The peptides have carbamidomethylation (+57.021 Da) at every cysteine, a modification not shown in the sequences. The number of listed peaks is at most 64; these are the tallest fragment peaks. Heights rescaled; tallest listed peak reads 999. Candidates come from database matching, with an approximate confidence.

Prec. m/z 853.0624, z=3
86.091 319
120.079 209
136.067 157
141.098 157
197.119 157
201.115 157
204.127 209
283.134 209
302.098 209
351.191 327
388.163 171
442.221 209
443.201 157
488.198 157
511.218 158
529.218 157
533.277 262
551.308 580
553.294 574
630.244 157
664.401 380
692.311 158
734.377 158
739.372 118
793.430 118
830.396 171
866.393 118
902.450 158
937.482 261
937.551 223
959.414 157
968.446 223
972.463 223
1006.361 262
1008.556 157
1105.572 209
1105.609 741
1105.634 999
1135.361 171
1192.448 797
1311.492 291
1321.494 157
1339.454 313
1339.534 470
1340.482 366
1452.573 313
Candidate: EYAEHCTDEGFIPACLLSLFGK
Certainty: 0.90
Elemental formula: C114H169N27O36S2
Monoisotopic mass: 2556.1665 Da
Precursor error: -0.4 ppm
Intensity explained: 21%
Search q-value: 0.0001
Protein match: Protein NPAT (NPAT, Q14207)
Organism: Homo sapiens
Neutral mass: 2556.165 Da
Residues whose order the peaks leave open: E1-H5, C6-D8, E9-I12, A14-L16, L17-K22
Peak annotations:
1105.61  y10
664.40  y6
1452.57  b12
1006.36  b8
120.08  imm(F)
302.10  int(DEG)
630.24  b5
1008.56  y9
1321.49  b11-H2O

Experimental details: The sample originates from Homo sapiens. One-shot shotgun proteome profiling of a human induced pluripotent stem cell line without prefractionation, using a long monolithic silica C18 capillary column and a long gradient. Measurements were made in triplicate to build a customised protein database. Enzyme: trypsin. Measurements were performed with TripleTOF 5600 as the instrument.